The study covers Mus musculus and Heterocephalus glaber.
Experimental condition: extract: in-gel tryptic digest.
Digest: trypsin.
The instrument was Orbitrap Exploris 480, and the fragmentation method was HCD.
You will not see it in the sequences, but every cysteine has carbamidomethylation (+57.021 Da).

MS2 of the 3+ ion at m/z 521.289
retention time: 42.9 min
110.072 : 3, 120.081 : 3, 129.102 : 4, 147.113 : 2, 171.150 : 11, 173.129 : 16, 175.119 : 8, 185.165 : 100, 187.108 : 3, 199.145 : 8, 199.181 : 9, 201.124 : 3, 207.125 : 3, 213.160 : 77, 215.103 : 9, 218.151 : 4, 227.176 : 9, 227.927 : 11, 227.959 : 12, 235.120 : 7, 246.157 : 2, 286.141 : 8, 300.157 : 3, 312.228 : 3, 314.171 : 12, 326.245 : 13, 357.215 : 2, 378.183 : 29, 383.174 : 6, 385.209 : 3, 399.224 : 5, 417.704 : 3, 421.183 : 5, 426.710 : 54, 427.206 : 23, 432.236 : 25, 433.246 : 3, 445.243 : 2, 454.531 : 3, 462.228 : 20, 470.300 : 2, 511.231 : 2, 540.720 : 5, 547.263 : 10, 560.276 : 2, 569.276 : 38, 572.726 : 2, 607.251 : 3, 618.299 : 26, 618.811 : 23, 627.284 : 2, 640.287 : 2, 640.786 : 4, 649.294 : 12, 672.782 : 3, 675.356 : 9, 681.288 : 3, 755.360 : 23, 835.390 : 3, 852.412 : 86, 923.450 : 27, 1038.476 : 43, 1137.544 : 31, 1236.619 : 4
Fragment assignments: y1 +R (175.119), y2 +A (246.157), y3 +W (432.236), y4 +D (547.263), y5 +A (618.299), y6 +H (755.360), y6^2 (378.183), y7 +P (852.412), y7^2 (426.710), y8 +A (923.450), y8^2 (462.228), y9 +D (1038.476), y10 +V (1137.544), y10^2 (569.276), y11 +V (1236.619), y11^2 (618.811), y12^2 +L (675.356), b2 +VL (213.160), b3 +L (326.245), y7-NH3 (835.390), y7-H2O^2 (417.704), y9-NH3^2 (511.231), y10-H2O^2 (560.276), a2 (185.165), int. VV-CO (171.150), int. VD-CO (187.108), int. VV (199.145), int. LL-CO (199.181), int. PH-CO (207.125), int. VD (215.103), int. LL (227.176), int. PH (235.120), int. VDA (286.141), int. LVV (312.228), int. VVD (314.171), int. VVDA (385.209), int. DAPH (421.183), immonium H (110.072)
Assignment: VLLVVDAPHADWAR
Probability correct: 0.99
Share of listed intensity explained: 84%
From protein: Synapsin-2 (Syn2, A0AAX6QK57)
Residues: 104-117
Organism: Heterocephalus glaber